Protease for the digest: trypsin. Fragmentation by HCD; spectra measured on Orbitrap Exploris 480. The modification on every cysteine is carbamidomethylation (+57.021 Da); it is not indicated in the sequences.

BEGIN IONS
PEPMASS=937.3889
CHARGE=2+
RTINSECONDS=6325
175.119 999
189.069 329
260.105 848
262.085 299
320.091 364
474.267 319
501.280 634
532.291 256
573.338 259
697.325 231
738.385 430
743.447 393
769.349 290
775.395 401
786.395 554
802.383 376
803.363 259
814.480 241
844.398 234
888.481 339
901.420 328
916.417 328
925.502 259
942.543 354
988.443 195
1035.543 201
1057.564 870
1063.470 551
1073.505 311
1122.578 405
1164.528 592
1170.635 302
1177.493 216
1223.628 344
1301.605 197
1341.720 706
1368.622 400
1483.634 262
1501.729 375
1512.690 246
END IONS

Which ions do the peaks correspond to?
175.119,y1
769.349,y6
916.417,y7
1063.470,y8
1164.528,y9
1368.622,y11
1483.634,y12
320.091,b3

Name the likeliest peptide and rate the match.
  GM(+15.99)DADGFTFFTNYESR (99%)
Further peaks fit a co-eluting peptide: MGALCGNIDQAGLVALDR (2+), giving b2 189.069, b3 260.105, y4 474.267, y5 573.338, y8 814.480, y10 1057.564, b13 1301.605, y13 1341.720